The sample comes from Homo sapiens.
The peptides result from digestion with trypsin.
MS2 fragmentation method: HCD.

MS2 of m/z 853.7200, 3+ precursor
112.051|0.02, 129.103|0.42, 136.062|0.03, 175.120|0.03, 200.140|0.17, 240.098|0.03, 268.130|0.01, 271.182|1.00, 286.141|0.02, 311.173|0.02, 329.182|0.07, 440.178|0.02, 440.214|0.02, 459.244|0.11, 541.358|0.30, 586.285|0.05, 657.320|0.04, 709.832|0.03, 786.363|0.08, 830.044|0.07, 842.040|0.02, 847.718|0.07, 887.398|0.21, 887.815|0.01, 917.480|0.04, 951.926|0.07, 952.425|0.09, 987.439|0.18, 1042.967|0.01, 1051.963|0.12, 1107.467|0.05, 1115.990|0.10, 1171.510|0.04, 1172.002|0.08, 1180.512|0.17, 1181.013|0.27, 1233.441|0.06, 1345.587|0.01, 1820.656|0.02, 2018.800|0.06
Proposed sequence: AKEQEAEPEEQEEDSSSDPRLR (very likely, 90%)
PTMs: none; Molecular formula: C102H163N31O46; Calculated mass: 2558.1368 Da; Error: +0.5 ppm; Share of listed intensity explained: 84%; Protein match: Microfibrillar-associated protein 1 (MFAP1, P55081); Organism: Homo sapiens; Measured neutral mass: 2558.138 Da; Order taken from the database: P8-E10, Q11-D14, S15-D18, P19-L21
Marked peaks:
175.120 → y1
200.140 → b2
271.182 → y4++
311.173 → b3-H2O
329.182 → b3
440.214 → b4-NH3
459.244 → y8++
541.358 → y4
586.285 → b5
657.320 → b6
709.832 → y12++
786.363 → b7
830.044 → y21+++
847.718 → precursor-H2O+++
887.398 → y15++
917.480 → y8
951.926 → y16++
952.425 → y16++ isotope
987.439 → y17++
1051.963 → y18++
1107.467 → y19-NH3++
1115.990 → y19++
1171.510 → y20-H2O++
1172.002 → y20-NH3++
1180.512 → y20++
1181.013 → y20++ isotope
2018.800 → b18